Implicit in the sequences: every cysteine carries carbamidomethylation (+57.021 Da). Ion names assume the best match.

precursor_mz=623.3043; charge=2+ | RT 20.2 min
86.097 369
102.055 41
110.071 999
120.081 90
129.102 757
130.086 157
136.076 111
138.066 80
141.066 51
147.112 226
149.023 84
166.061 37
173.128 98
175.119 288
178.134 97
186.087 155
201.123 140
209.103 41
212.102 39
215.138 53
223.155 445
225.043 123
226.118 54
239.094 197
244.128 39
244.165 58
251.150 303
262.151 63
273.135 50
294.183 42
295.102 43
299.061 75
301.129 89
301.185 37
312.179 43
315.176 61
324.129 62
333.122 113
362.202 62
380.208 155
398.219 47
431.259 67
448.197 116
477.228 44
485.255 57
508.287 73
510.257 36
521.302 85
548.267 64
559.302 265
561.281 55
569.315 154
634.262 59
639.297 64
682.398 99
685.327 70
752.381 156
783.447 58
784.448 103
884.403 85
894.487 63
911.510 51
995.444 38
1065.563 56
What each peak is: L/I immonium (86.097); H immonium (110.071); F immonium (120.081); y1-H2O (129.102); y1-NH3 (130.086); Y immonium (136.076); y1 (147.112); internal HA (209.103); a2 (223.155); y2-NH3 (244.128); b2 (251.150); internal YH-CO (273.135); internal YH (301.129); internal HAD (324.129); y3 (362.202); b3-H2O (380.208); b3 (398.219); internal FYH (448.197); y4 (477.228); y5 (548.267); b4 (561.281); y6 (685.327); b7 (884.403); y8 (995.444)
Top candidate: HLFYHADTNK (99%)
Modified residues: none
Elemental formula: C57H80N16O16
Theoretical neutral mass: 1244.5938 Da
Precursor mass error: +0.2 ppm
Intensity explained: 56%
Bond coverage: 7 of 9
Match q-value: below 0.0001
Probably co-isolated: GGAM(ox)QTISAVHR, 2+, precursor 622.32. Ions: y1 (175.119); b3 (186.087); y2 (312.179); b4 (333.122); y5 (569.315); y6 (682.398); y7 (783.447)

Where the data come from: Sample organism: Schistosoma mansoni. Experimental condition: material: male head; time: adult, 45 days after mouse infection; sex: male. Protein digestion was performed with trypsin.